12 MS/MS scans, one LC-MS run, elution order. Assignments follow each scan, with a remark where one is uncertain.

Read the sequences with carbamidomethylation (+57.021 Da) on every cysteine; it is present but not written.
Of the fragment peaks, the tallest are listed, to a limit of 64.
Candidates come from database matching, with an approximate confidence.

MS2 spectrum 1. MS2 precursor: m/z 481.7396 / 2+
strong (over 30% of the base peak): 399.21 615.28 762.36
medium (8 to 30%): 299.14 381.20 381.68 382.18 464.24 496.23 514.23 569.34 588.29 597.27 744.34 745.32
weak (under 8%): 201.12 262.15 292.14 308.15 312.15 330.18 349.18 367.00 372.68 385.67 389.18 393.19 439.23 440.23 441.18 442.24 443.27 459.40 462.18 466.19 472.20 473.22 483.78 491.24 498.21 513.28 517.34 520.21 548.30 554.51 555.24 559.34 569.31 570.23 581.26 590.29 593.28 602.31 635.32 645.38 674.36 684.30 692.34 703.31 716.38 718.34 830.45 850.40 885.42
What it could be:
#1 SLFTDHSR, secure, 99%
Theoretical neutral mass: 961.4617 Da
Precursor mass error: +3.0 ppm
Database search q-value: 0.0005
Peak assignments:
y5 615.28
y3 399.21
y6 762.36
y4 514.23
y6^2 381.68
y6-NH3 745.32
y4-H2O 496.23
y5-H2O^2 299.14
y5-H2O 597.27
y3-NH3 382.18
y3-H2O 381.20
y6-H2O 744.34
y6-H2O^2 372.68
b2 201.12
y2 262.15
y5^2 308.15
prec-NH3^2 473.22
b3-H2O 330.18

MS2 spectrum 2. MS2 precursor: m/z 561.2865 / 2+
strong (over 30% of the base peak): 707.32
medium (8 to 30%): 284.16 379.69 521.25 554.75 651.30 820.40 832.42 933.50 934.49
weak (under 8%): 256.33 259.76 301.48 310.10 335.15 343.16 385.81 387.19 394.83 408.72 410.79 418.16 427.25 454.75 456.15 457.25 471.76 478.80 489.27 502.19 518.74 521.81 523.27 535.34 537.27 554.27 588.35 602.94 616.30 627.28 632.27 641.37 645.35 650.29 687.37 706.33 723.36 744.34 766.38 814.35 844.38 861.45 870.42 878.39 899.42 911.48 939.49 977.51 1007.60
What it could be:
#1 STIIGESVCR, secure, 99%
Theoretical neutral mass: 1120.5547 Da
Precursor mass error: +3.4 ppm
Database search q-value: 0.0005
Peak assignments:
y6 707.32
y7 820.40
b3-H2O 284.16
y4 521.25
y5 650.29
internal-IGES 387.19
y5-H2O 632.27
y2 335.15

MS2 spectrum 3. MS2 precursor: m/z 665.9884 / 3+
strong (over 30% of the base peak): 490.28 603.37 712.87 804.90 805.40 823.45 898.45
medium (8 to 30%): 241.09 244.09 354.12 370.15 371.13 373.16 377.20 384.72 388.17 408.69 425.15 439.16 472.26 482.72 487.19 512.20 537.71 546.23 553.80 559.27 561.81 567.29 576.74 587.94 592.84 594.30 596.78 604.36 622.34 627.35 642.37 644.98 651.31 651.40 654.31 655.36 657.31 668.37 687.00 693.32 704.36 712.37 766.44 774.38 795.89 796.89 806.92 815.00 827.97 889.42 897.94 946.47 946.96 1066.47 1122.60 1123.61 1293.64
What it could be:
#1 NSWGENWGNKGYILMAR, probable, 90%
Theoretical neutral mass: 1994.9421 Da
Precursor mass error: +0.6 ppm
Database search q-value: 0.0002
Peak assignments:
y14^2 804.90
y5 603.37
y7 823.45
y4 490.28
b3-NH3 371.13
y15-NH3^2 889.42
internal-WGEN 487.19
y15^2 897.94
y6 766.44
b3 388.17
y10 1122.60
b3-H2O 370.15
y10^2 561.81
y14-H2O^2 795.89

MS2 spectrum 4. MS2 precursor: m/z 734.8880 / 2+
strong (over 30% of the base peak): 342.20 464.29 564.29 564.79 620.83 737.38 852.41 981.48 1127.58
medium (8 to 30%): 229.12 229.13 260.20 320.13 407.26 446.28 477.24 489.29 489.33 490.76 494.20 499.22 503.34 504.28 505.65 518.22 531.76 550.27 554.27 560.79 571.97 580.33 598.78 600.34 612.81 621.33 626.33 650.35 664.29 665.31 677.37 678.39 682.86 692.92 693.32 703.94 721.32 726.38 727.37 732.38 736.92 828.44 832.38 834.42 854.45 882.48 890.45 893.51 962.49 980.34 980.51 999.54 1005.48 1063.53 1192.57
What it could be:
#1 DLLFKDSADGFLK, secure, 99%
Theoretical neutral mass: 1467.7609 Da
Precursor mass error: +0.3 ppm
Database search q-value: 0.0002
Peak assignments:
y8 852.41
y11^2 620.83
y7 737.38
b3 342.20
y10^2 564.29
y4 464.29
y10 1127.58
prec-NH3^2 726.38
y12^2 677.37
y9^2 490.76
y2 260.20
b11-NH3 1192.57
y3 407.26
y9 980.51
y6 650.35
y4-H2O 446.28
b6 732.38
b2 229.12
b10^2 531.76
b8 890.45
internal-DGF 320.13
b5-NH3 600.34
y9-H2O 962.49
internal-LFKD 504.28
b9 1005.48

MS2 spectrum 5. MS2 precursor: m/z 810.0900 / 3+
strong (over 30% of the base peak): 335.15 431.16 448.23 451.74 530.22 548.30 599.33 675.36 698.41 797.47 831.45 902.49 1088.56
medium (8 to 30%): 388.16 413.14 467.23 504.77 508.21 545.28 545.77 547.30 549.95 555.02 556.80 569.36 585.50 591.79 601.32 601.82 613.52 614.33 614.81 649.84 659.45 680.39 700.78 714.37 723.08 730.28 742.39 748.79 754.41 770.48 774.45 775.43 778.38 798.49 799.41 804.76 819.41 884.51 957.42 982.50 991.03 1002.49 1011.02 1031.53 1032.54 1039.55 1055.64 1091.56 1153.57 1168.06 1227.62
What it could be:
#1 DLKELVVSNNDIGEAGVQVLCR, secure, 99%
Theoretical neutral mass: 2427.2428 Da
Precursor mass error: +2.2 ppm
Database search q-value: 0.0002
Peak assignments:
y7 831.45
y5 675.36
y10 1088.56
b6 698.41
y3 448.23
y8 902.49
b7 797.47
b5 599.33
y8^2 451.74
y2 335.15
y4 547.30
b19-NH3^2 982.50
b8 884.51
y20-H2O^2 1091.56
b16-NH3^2 819.41
b6-H2O 680.39
b19^2 991.03
b10^2 556.80
y12-H2O^2 649.84
b11 1227.62
b15^2 799.41
y9 1031.53
y11^2 601.32

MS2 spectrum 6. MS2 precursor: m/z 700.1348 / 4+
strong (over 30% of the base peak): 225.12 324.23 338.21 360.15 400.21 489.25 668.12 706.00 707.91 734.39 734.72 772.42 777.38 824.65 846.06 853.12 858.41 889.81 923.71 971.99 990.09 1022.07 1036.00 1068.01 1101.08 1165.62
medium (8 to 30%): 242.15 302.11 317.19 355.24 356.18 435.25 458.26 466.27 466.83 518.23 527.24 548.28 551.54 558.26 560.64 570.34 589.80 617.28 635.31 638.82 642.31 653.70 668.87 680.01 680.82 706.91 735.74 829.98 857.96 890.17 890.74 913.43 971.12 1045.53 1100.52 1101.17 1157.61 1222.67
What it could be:
#1 LQLLEPFDKWDGRDLEDLQILIK, probable, 90%
Theoretical neutral mass: 2796.5062 Da
Precursor mass error: +1.4 ppm
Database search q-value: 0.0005
Peak assignments:
y18^2 1101.08
y18^3 isotope 734.72
b17^2 1036.00
y18^3 734.39
y19^2 1165.62
b2-NH3 225.12
b3-NH3 338.21
y12^2 706.91
b2 242.15
b3 355.24

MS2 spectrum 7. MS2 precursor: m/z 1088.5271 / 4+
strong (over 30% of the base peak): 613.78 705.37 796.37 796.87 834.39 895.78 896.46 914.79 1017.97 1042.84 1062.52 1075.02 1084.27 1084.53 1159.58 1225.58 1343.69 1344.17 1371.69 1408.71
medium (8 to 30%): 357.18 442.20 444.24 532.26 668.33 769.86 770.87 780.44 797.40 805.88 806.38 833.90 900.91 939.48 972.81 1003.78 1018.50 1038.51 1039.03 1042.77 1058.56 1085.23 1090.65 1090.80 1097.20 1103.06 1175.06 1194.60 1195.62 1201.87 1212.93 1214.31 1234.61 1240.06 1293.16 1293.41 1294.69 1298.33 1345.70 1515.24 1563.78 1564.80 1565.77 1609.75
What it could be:
#1 KSDLFQDDLYPDTAGPEAALEAEEWFEGRDADPLLVSLK, probable, 90%
Theoretical neutral mass: 4350.0856 Da
Precursor mass error: -1.4 ppm
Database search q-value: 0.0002
Peak assignments:
y29^3 1042.84
y25^2 1371.69
b10 1225.58
prec-NH3^4 1084.27
b7 834.39
b14-NH3^2 796.87
b14-H2O^2 796.37
b19^2 1017.97
prec-NH3^4 isotope 1084.53
y25^3 914.79
b9 1062.52
y24^3 895.78
b13^2 769.86
internal-PDTAG 442.20
y28^2 1515.24
b4 444.24
y30^3 1097.20
b14 1609.75
y21^2 1194.60
y29^2 1563.78
y14^2 780.44

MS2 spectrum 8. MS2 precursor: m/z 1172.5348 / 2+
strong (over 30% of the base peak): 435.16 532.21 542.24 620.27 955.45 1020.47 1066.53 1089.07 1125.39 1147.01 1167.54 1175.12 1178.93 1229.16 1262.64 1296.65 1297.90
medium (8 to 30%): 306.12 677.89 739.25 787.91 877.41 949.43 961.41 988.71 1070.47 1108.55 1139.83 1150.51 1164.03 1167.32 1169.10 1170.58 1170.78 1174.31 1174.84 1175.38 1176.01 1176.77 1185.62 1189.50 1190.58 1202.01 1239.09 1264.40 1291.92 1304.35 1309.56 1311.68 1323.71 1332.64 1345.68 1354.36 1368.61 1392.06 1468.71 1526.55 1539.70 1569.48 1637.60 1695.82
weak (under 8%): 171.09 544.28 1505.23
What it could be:
#1 (pyro)-QGHEPPTFTGWFLGWDSGRW, probable, 90%
Theoretical neutral mass: 2343.0498 Da
Precursor mass error: +2.3 ppm
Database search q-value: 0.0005
Peak assignments:
b4 435.16
y16^2 955.45
y5 620.27
b5 532.21
b3 306.12
prec-NH3^2 1164.03
b9-NH3 961.41
b12 1368.61
b19^2 1070.47
internal-PPTFT 544.28

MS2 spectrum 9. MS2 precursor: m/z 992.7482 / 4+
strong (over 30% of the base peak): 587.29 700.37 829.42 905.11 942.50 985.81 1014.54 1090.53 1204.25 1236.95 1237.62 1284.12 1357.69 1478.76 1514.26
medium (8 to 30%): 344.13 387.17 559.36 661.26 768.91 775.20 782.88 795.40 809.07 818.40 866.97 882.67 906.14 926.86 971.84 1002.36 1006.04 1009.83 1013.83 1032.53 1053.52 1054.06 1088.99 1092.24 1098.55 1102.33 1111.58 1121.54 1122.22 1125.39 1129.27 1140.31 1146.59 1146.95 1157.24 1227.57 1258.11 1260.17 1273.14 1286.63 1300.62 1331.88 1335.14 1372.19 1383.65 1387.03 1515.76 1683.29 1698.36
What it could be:
#1 IFVGGLNPEATEEKIREYFGEFGEIEAIELPMDPK, uncertain, 60%
#2 other, uncertain, 40%
Peak assignments:
y5 587.29
y8 942.50
y6 700.37
b24^3 905.11
y7 829.42
b26^3 985.81
b23-NH3^2 1284.12
internal-PMD 344.13

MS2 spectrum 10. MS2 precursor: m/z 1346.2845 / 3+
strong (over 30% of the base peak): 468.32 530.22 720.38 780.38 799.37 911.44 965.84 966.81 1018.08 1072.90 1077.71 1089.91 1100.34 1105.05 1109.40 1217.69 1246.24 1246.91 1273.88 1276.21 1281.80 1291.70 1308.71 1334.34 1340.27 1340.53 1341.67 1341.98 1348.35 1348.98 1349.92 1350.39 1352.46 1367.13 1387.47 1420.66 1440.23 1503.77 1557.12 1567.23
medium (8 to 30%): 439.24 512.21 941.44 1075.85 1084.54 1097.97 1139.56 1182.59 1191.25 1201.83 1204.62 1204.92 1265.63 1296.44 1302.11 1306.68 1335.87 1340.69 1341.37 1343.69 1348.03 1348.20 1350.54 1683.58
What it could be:
#1 WDIDTSWQCLEYYAGLAGSMAGEHIQLPGGSFGYTR, uncertain, 60%
#2 other, uncertain, 40%
Peak assignments:
b4 530.22
y29^2 1567.23
prec-H2O^3 1340.27
b4-H2O 512.21
y11 1182.59
y25^2 1302.11
y9 941.44

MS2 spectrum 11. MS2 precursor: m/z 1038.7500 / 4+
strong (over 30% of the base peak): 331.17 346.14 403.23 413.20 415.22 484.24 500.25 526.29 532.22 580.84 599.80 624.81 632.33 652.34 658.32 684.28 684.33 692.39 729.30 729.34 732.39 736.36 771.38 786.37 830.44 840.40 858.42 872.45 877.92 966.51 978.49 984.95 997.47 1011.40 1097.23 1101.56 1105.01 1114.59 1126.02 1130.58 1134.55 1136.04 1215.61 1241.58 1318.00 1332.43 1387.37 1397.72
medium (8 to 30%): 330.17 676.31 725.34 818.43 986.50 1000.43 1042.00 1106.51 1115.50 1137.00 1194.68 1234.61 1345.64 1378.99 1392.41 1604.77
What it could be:
#1 DTLTISGTPEVTCVVVDVGQDDPEVQFSWFVDNVEVR, uncertain, 60%
#2 other, uncertain, 40%
Peak assignments:
y18^2 1105.01
b4-H2O 413.20
b8-H2O 771.38
b10-H2O 997.47
b5-H2O 526.29
y3 403.23
b12 1215.61
y7 830.44
b3 330.17

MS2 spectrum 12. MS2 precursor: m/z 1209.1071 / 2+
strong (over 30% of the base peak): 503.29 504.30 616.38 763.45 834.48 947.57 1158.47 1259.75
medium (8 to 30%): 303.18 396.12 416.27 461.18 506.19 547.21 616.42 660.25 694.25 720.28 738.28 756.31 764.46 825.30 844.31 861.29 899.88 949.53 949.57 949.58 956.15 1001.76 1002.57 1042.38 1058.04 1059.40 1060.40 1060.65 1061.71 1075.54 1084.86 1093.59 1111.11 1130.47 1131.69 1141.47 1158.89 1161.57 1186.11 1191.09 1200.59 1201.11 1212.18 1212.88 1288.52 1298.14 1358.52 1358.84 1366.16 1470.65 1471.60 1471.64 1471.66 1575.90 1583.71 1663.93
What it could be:
#1 TMADSSYSSEVQAILAFLSLQR, secure, 99%
Theoretical neutral mass: 2416.1944 Da
Precursor mass error: +2.2 ppm
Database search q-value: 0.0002
Peak assignments:
y4 503.29
y7 834.48
y11 1259.75
y8 947.57
y6 763.45
y5 616.38
b11 1158.47
y2 303.18
y9 1060.65
y10 1131.69
b15 1583.71
b7-H2O 738.28
b14 isotope 1471.66
b8-H2O 825.30
b10 isotope 1060.40
b10 1059.40
prec-NH3^2 1200.59
b14 1470.65
b5 506.19
y12 1358.84
a11 1130.47

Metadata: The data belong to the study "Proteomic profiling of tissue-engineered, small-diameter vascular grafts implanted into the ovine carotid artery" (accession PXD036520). The sample was sourced from Ovis aries. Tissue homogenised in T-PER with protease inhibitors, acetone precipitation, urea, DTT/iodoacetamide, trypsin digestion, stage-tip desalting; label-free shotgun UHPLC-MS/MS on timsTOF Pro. The protease here was trypsin. The instrument was timsTOF Pro.